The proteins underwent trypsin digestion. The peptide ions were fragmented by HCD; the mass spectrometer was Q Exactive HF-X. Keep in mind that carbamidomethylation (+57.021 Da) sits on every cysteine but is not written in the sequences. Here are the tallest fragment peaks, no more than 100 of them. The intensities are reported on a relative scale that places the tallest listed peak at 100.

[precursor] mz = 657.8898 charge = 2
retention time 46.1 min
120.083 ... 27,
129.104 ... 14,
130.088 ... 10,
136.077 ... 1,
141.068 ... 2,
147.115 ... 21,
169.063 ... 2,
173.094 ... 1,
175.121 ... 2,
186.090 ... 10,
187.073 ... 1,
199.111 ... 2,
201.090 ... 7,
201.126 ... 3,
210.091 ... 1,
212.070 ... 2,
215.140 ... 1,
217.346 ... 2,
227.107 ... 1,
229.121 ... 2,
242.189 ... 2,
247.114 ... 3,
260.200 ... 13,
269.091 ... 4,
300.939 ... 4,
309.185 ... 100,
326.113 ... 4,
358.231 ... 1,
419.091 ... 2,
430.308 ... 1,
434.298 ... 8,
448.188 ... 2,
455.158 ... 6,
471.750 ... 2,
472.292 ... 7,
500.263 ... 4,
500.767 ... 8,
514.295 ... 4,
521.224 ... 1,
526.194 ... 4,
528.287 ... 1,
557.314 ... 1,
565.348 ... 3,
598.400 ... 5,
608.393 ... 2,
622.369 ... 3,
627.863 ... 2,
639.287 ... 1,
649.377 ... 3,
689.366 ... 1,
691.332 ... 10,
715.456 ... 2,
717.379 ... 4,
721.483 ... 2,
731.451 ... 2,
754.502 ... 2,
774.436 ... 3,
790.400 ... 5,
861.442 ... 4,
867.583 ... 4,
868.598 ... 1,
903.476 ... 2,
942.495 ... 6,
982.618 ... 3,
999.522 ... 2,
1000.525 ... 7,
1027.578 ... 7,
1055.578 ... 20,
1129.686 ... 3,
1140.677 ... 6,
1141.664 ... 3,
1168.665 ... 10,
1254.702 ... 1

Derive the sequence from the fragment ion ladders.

The 2+ precursor ion, m/z 657.8898, has neutral mass 1313.765 Da.

y ladder, starting at 19.018 for water plus a proton, read from the C-terminus:
y1 147.115: +128.097 = K
y2 260.200: +113.085 = L/I
y4 430.308: +170.108 = tentatively A + V, or G + L/I, order unknown
y6 598.400: +168.092 = tentatively A + P, order unknown
y7 754.502: +156.102 = R
y8 867.583: +113.081 = L/I
y9 982.618: +115.035 = D
y10 1129.686: +147.068 = F
MH+ minus the last y ion: 185.09 = tentatively A + N, or G + Q, order unknown

Stepping through the b ions from the N-terminus, beginning from a proton (1.007):
b2 186.090: +185.083 = tentatively A + N, or G + Q, order unknown
b4 448.188: +262.098 = tentatively D + F, or M + M, order unknown
b6 717.379: +269.191 = tentatively L/I + R, order unknown
b 942.495: +225.116 = tentatively P + Q, order unknown
b 1055.578: +113.083 = L/I
b 1168.665: +113.087 = L/I
What is left from the last b ion to MH+ less water: 128.10 = K

From b 942.495, y 430.308 and the neutral mass: 57.02 = G

Result: <185.083>FDLR<168.092>GLLK, incomplete where a mass is shown. Any L could be I.

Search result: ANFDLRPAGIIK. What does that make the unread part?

The gap of 185.083 is AN, calculated 185.080.
The gap of 168.092 is PA, calculated 168.090.
Whole peptide: calculated 1313.746 Da, measured 1313.765.

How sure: secure, 99%
Fragment assignments:
ion	m/z
Imm-F	120.083
y1	147.115
b10	1055.578
y1-H2O	129.104
y2	260.200
b11	1168.665
b2	186.090
y1-NH3	130.088
y8²⁺	434.298
a10	1027.578
b9	942.495
y6	598.400
y8	867.583
b6	717.379
y10²⁺	565.348
y9	982.618
y10	1129.686
y11²⁺	622.369
p-NH3²⁺	649.377
y2-H2O	242.189
y7	754.502
b2-NH3	169.063
b9²⁺	471.750
b4	448.188
y4	430.308
b10²⁺	528.287